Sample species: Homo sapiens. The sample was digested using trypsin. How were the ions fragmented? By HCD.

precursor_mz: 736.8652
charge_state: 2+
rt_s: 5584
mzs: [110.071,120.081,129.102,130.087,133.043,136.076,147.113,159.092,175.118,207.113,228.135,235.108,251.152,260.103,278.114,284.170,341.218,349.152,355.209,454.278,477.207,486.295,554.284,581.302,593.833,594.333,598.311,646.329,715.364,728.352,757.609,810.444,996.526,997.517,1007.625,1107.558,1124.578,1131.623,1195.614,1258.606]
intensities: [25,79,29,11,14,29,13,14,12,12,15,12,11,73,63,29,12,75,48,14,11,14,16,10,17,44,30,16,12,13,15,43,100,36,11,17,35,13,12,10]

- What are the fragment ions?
  147.11 is y1 +K, 284.17 is y2 +H, 355.21 is y3 +A, 454.28 is y4 +V, 810.44 is y7 +DQL, 996.53 is y8 +W, 1124.58 is y9 +Q, 1195.61 is y10 +A, 598.31 is y10++, 278.11 is b2 +[Carbamyl]-SF, 349.15 is b3 +A, 477.21 is b4 +Q, 129.10 is y1-H2O, 130.09 is y1-NH3, 1107.56 is y9-NH3, 554.28 is y9-NH3++, 260.10 is b2-H2O, 728.35 is precursor-NH3++, 341.22 is internal QLV, 110.07 is Imm-H, 120.08 is Imm-F, 159.09 is Imm-W

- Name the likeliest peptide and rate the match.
  [Carbamyl]-SFAQWDQLVAHK (0.99)

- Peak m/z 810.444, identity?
  Assignment for m/z 810.444: y7, i.e. the last 7 residues (DQLVAHK), charge 1+.

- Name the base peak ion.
  The signal at m/z 996.526 is annotated y8: the last 8 residues (WDQLVAHK), charge 1+.